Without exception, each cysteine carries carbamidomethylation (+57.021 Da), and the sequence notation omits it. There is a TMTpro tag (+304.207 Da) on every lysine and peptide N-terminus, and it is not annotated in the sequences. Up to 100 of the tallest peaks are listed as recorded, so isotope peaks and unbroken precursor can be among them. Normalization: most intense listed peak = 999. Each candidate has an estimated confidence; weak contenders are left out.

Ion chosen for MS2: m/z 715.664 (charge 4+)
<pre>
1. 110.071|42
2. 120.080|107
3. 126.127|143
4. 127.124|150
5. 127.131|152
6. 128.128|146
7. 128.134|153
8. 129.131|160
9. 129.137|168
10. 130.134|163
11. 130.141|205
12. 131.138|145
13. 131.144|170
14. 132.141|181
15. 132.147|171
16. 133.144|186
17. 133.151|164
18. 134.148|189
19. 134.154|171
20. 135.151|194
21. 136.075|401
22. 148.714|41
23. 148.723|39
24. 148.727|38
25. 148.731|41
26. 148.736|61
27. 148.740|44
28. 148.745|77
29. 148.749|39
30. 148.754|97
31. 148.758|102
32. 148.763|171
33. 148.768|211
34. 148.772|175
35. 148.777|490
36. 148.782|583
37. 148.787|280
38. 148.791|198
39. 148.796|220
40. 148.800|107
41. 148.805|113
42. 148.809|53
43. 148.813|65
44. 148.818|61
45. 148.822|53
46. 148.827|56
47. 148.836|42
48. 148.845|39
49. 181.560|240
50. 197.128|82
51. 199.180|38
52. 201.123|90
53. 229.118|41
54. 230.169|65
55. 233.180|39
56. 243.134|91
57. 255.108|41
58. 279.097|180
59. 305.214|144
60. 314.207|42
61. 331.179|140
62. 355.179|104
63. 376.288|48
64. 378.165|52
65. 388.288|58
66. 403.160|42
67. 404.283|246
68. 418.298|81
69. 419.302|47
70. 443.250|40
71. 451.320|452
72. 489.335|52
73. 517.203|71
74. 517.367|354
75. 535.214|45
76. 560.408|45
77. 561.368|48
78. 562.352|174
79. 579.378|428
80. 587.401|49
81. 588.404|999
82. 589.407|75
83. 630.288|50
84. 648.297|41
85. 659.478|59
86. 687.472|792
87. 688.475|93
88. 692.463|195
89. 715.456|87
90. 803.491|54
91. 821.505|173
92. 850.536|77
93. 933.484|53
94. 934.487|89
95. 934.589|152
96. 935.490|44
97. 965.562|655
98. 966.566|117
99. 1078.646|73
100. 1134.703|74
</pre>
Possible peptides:
1. VIAVYDLGGGTFDISILEIQK [99%]
Modifications: only the fixed ones
Formula: C120[13C]14H217N25[15N]4O38
Calculated monoisotopic mass: 2858.6290 Da
Cleavages seen: 13 of 20
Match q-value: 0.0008
Protein match: Stress-70 protein, mitochondrial (HSPA9, P38646)
Neutral mass: 2858.627 Da
Order not shown by the fragments: G8-I14, S15-I16
Matched peaks: immonium F = 120.080; reporter ion = 126.127; reporter ion = 127.124; reporter ion = 127.131; reporter ion = 128.128; reporter ion = 128.134; reporter ion = 129.131; reporter ion = 129.137; reporter ion = 130.134; reporter ion = 130.141; reporter ion = 131.138; reporter ion = 131.144; reporter ion = 132.141; reporter ion = 132.147; reporter ion = 133.144; reporter ion = 133.151; reporter ion = 134.148; reporter ion = 134.154; reporter ion = 135.151; immonium Y = 136.075; int. IS = 201.123; int. DL = 229.118; int. LE = 243.134; int. YD = 279.097; whole tag = 305.214; int. ISI = 314.207; a1 = 376.288; int. VYD = 378.165; b1 = 404.283; int. SILE = 443.250; y1 = 451.320; b2 = 517.367; a3 = 560.408; y2-H2O = 561.368; y2-NH3 = 562.352; y2 = 579.378; b3 = 588.404; b3 13C = 589.407; a4 = 659.478; b4 = 687.472; b4 13C = 688.475; y3 = 692.463; y4-H2O = 803.491; y4 = 821.505; b5 = 850.536; y5 = 934.589; b6 = 965.562; b6 13C = 966.566; b7 = 1078.646; y7 = 1134.703

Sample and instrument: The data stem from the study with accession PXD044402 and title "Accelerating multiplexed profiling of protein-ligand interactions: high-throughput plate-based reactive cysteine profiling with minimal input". Taxonomy: Homo sapiens. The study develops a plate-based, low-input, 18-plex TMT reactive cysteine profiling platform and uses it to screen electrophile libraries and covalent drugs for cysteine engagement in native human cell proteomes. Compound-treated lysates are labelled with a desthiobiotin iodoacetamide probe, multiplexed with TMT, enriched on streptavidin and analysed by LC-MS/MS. The sample: strain: HEK293T; material: cell lysate; extract: DBIA-labelled cysteine peptides, streptavidin enrichment. The protein sample was treated with trypsin for digestion. Instrument: Orbitrap Eclipse, HCD.